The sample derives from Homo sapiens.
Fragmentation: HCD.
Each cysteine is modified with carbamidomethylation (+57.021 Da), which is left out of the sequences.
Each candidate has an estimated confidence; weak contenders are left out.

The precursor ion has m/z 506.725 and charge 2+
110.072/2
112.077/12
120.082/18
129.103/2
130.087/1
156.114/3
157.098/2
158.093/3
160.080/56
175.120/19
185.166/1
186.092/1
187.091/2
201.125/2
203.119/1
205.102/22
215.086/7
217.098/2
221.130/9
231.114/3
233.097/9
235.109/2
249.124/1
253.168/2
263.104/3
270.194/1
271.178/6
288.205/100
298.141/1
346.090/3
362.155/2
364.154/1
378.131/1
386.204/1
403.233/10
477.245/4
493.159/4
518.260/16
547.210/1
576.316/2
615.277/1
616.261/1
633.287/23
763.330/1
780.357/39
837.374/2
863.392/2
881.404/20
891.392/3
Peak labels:
- 175.120: y1
- 288.205: y2
- 403.233: y3
- 518.260: y4
- 633.287: y5
- 780.357: y6
- 881.404: y7
- 233.097: b2
- 158.093: y1-NH3
- 270.194: y2-H2O
- 271.178: y2-NH3
- 386.204: y3-NH3
- 615.277: y5-H2O
- 616.261: y5-NH3
- 763.330: y6-NH3
- 863.392: y7-H2O
- 215.086: b2-H2O
- 362.155: b3-H2O
- 205.102: a2
- 221.130: internal-TF-CO
- 231.114: internal-TF-H2O
- 235.109: internal-FD-CO
- 249.124: internal-TF
- 263.104: internal-FD
- 346.090: internal-DDD
- 364.154: internal-TFD
- 378.131: internal-FDD
- 493.159: internal-FDDD
- 120.082: immonium F
Call: MTFDDDIR
P(correct): 0.99
Also possible: n/a
Elemental formula: C42H65N11O16S
Share of listed intensity explained: 76%
Backbone bonds with an ion: 7 of 7
Taxon: Homo sapiens